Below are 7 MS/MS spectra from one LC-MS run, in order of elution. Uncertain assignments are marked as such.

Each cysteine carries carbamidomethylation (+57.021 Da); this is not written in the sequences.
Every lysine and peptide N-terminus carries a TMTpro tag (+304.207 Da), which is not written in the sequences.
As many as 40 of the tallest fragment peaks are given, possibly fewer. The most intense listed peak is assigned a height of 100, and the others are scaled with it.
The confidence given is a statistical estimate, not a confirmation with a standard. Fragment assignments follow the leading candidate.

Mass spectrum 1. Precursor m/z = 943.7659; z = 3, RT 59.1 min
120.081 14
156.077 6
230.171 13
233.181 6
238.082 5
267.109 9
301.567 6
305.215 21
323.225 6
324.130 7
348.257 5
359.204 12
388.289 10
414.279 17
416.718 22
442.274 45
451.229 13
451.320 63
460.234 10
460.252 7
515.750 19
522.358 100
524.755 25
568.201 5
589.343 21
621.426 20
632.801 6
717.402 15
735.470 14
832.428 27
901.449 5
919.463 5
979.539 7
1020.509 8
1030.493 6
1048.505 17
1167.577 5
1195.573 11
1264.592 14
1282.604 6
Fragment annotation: 451.32 is y1 +K, 522.36 is y2 +A, 621.43 is y3 +V, 735.47 is y4 +N, 979.54 is y6 +DE, 442.27 is b1 +H, 589.34 is b2 +F, 717.40 is b3 +Q, 359.20 is b3^2+, 832.43 is b4 +D, 416.72 is b4^2+, 919.46 is b5 +S, 460.23 is b5^2+, 1048.51 is b6 +E, 524.76 is b6^2+, 1195.57 is b7 +F, 1282.60 is b8 +S, 901.45 is b5-H2O, 451.23 is b5-H2O^2+, 1030.49 is b6-H2O, 515.75 is b6-H2O^2+, 1264.59 is b8-H2O, 632.80 is b8-H2O^2+, 414.28 is a1, 1020.51 is a6, 1167.58 is a7, 120.08 is imm. F, 305.22 is tag ion
Match: HFQDSEFSSS(ph)QGEDENVAK
Est. probability: 45%
Competing matches: HFQDSEFS(ph)SSQGEDENVAK (prob. 30%); HFQDSEFSS(ph)SQGEDENVAK (prob. 25%)
Protein's organism: Mus musculus

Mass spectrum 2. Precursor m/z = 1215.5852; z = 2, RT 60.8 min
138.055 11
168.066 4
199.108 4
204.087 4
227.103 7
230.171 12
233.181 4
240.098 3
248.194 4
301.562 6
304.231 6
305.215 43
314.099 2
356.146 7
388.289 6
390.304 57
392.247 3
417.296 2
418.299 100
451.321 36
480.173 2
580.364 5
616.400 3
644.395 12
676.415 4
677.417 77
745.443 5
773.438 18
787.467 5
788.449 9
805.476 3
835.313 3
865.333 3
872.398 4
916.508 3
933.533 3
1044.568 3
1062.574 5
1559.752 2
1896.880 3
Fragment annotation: 451.32 is y1 +K, 580.36 is y2 +E, 677.42 is y3 +P, 805.48 is y4 +Q, 933.53 is y5 +Q, 1062.57 is y6 +E, 418.30 is b1 +L, 644.40 is b3 +PE, 773.44 is b4 +E, 787.47 is y4-H2O, 788.45 is y4-NH3, 916.51 is y5-NH3, 1044.57 is y6-H2O, 1559.75 is y11-H3PO4, 390.30 is a1, 616.40 is a3, 745.44 is a4, 199.11 is PE-CO internal, 227.10 is PE internal, 356.15 is PEE internal, 305.22 is tag ion
Match: LPEEPSS(ph)EDEQQPEK
Est. probability: 55%
Competing matches: LPEEPS(ph)SEDEQQPEK (prob. 40%)
Protein's organism: Mus musculus

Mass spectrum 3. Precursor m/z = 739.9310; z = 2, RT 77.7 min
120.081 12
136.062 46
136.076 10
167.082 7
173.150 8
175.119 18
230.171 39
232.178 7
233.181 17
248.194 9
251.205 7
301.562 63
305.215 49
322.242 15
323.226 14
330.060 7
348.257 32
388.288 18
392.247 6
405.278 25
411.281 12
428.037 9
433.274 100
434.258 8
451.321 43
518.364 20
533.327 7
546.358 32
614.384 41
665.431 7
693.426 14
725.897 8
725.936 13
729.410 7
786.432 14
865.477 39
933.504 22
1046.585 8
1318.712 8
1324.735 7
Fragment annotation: 451.32 is y1 +K, 614.38 is y2 +Y, 729.41 is y3 +D, 786.43 is y4 +G, 933.50 is y5 +F, 1046.59 is y6 +I, 433.27 is b1 +Q, 546.36 is b2 +I, 693.43 is b3 +F, 865.48 is b5 +GD, 405.28 is a1, 518.36 is a2, 665.43 is a3, 120.08 is imm. F, 136.08 is imm. Y, 305.22 is tag ion
Match: QIFGDYK
Est. probability: 99%
Elemental formula: C57[13C]14H109N11[15N]4O18 | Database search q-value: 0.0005 | Protein's organism: Mus musculus

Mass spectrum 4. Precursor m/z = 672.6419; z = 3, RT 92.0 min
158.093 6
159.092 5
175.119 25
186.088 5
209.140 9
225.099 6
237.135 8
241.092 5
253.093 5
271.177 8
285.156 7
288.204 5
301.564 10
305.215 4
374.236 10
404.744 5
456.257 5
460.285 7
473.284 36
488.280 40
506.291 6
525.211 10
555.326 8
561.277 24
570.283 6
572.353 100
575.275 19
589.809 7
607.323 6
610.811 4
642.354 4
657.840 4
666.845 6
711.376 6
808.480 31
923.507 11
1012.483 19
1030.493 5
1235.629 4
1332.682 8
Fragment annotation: 175.12 is y1 +R, 288.20 is y2 +I, 473.28 is y4 +GQ, 572.35 is y5 +V, 808.48 is y7 +HV, 404.74 is y7^2+, 923.51 is y8 +D, 158.09 is y1-NH3, 271.18 is y2-NH3, 456.26 is y4-NH3, 555.33 is y5-NH3, 589.81 is y10-H3PO4^2+, 1235.63 is y11-H3PO4, 1332.68 is y12-H3PO4, 666.85 is y12-H3PO4^2+, 488.28 is b2-H3PO4, 642.35 is b4-H3PO4, 186.09 is GQ internal, 209.14 is HV-CO internal, 225.10 is DH-CO internal, 237.14 is HV internal, 253.09 is DH internal, 285.16 is VGQ internal, 159.09 is imm. W, 305.22 is tag ion
Match: S(ph)NPGS(ph)WDHVVGQIR
Est. probability: 99%
Elemental formula: C75[13C]7H129N23[15N]2O30P2 | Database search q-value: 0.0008

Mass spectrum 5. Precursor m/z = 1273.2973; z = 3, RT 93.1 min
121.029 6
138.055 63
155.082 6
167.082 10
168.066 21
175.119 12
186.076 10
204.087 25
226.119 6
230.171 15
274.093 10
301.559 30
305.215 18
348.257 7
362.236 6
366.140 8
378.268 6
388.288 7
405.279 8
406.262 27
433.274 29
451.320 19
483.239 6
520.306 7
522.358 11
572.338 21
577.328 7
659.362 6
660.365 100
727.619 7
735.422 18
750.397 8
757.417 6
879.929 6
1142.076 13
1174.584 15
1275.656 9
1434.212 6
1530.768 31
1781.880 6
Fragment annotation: 175.12 is y1 +R, 1174.58 is y12, 879.93 is y19^2+, 1142.08 is y25^2+, 1275.66 is y28^2+ +PGI, 1530.77 is y34^2+, 433.27 is b1 +Q, 520.31 is b2 +S, 577.33 is b3 +G, 660.37 is b4-H3PO4, 757.42 is b5-H3PO4, 405.28 is a1, 226.12 is GAP internal, 305.22 is tag ion
Match: QSGT(ph)PPGMGAPGIPGASIVGGAGGREPSTTSGGGQLNR
Est. probability: 90%
Elemental formula: C149[13C]7H259N48[15N]2O57PS | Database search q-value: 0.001 | Protein's organism: Mus musculus

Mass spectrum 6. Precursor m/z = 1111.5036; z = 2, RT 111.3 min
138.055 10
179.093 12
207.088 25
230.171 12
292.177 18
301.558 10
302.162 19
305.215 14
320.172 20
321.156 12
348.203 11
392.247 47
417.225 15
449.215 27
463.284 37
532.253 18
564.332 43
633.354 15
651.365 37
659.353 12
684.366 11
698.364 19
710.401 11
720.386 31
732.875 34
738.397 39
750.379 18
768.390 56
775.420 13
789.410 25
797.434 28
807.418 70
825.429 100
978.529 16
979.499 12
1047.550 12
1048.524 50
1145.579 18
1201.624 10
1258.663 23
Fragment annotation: 392.25 is b1 +S, 463.28 is b2 +A, 564.33 is b3 +T, 651.37 is b4 +S, 738.40 is b5 +S, 825.43 is b6 +S, 979.50 is b8 +PG, 768.39 is y7-H3PO4, 978.53 is y9-H3PO4, 633.35 is b4-H2O, 720.39 is b5-H2O, 807.42 is b6-H2O, 1048.52 is b9-H3PO4, 1145.58 is b10-H3PO4, 1258.66 is b11-H3PO4, 698.36 is b12-H3PO4^2+, 710.40 is a5, 797.43 is a6, 348.20 is PIH internal, 305.22 is tag ion
Match: SATSSSPGS(ph)PIHSLETS(ph)L
Est. probability: 40%
Competing matches: SATSSSPGS(ph)PIHSLET(ph)SL (prob. 40%); SATSSSPGS(ph)PIHS(ph)LETSL (prob. 20%)

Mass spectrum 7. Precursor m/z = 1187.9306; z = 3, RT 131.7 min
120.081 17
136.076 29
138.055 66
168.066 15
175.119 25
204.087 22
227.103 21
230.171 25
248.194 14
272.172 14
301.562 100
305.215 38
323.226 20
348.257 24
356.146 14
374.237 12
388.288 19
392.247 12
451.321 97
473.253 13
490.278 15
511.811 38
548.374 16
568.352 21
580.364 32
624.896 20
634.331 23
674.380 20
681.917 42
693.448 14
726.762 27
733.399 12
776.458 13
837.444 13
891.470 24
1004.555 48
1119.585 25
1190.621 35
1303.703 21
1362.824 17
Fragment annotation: 175.12 is y1 +R, 490.28 is y4 +PFA, 634.33 is y6 +GS, 733.40 is y7 +V, 891.47 is y9 +AS, 1004.56 is y10 +I, 1119.59 is y11 +D, 1190.62 is y12 +A, 1303.70 is y13 +L, 392.25 is b1 +S, 473.25 is y4-NH3, 511.81 is b4-H3PO4^2+, 568.35 is b5-H3PO4^2+, 624.90 is b6-H3PO4^2+, 1362.82 is b7-H3PO4, 681.92 is b7-H3PO4^2+, 356.15 is PEE internal, 120.08 is imm. F, 305.22 is tag ion
Match: SKT(ph)DLLNPEEAEDQLADIASVGSPFAR
Est. probability: 75%
Competing matches: S(ph)KTDLLNPEEAEDQLADIASVGSPFAR (prob. 10%)
Protein's organism: Mus musculus

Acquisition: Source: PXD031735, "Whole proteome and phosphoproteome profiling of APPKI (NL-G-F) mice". The sample originates from Mus musculus. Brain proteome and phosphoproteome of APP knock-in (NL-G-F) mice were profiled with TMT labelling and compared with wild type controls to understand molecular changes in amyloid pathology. Sample details: material: brain. Protein digestion was performed with trypsin. The instrument in this experiment was Q Exactive HF; ions were fragmented by HCD.